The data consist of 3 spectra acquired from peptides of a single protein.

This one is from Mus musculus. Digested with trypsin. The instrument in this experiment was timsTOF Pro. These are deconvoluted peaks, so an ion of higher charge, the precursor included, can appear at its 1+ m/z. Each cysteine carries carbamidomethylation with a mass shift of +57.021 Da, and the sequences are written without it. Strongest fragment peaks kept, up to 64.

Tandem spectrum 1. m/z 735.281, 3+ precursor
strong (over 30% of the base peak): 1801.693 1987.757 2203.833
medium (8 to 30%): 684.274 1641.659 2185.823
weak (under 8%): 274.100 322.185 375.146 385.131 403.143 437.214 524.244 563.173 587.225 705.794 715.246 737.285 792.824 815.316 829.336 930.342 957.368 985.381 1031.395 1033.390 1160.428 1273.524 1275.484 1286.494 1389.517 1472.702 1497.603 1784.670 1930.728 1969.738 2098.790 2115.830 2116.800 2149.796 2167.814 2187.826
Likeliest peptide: SEGECGSSHLETDMCSDFR (prob. 99%)
Matched peaks: 1987.76 [y17] | 2203.83 [precursor] | 1801.69 [y15] | 1641.66 [y14] | 684.27 [y5] | 1930.73 [y16] | 1031.40 [y8] | 815.32 [y6] | 524.24 [y4] | 322.19 [y2] | 1160.43 [y9] | 1389.52 [b13] | 403.14 [b4] | 930.34 [y7] | 2116.80 [y18] | 1969.74 [y17-H2O] | 587.23 [b11^2+] | 1784.67 [y15-NH3] | 792.82 [y13^2+] | 563.17 [b5] | 274.10 [b3] | 705.79 [y11^2+] | 985.38 [y17-H2O^2+] | 437.21 [y3] | 1497.60 [y12] | 2098.79 [y18-H2O] | 385.13 [b4-H2O] | 1273.52 [y10] | 957.37 [y16-NH3^2+]

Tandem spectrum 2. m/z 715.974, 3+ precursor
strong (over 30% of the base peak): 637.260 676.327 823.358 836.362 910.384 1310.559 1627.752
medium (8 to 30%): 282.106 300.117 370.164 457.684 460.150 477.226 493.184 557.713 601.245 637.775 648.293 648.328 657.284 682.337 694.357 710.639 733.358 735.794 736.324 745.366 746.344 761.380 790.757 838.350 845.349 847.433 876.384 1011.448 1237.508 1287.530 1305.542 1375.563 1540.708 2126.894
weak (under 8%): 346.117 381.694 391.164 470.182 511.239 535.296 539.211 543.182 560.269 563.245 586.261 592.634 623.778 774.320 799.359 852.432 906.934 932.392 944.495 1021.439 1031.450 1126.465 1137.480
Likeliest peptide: KDGDFICPSDTSSVCGTDGK (prob. 99%)
Matched peaks: 836.36 [b7] | 676.33 [b6] | 637.26 [y6] | 823.36 [y8] | 1310.56 [y13] | 910.38 [y9] | 735.79 [y14^2+] | 736.32 [y7] | 1011.45 [y10] | 1305.54 [b12-H2O] | 300.12 [int PSD] | 460.15 [int CPSD] | 477.23 [y5] | 282.11 [int PSD-H2O] | 563.25 [b5] | 1126.47 [y11]

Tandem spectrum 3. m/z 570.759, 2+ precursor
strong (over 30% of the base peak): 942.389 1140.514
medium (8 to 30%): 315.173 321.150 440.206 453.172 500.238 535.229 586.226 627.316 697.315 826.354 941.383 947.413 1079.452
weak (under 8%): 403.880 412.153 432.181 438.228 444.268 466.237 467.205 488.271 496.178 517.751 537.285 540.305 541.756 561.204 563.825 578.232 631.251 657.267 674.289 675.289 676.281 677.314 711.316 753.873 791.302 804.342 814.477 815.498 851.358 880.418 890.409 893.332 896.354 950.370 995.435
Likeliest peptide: AKDECAQYR (prob. 99%)
Matched peaks: 1140.51 [precursor] | 941.38 [y7] | 697.32 [y5] | 826.35 [y6] | 321.15 [y2-NH3] | 586.23 [b5-H2O] | 315.17 [b3] | 657.27 [b6-H2O] | 675.29 [b6] | 537.29 [y4] | 466.24 [y3]

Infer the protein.
Serine peptidase inhibitor, Kazal type 5 (Spink5, Q148R4).

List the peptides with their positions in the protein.
KDGDFICPSDTSSVCGTDGK (106-125), SEGECGSSHLETDMCSDFR (148-166), AKDECAQYR (630-638).

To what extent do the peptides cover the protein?
In residues: 48 of 1017, or 5%.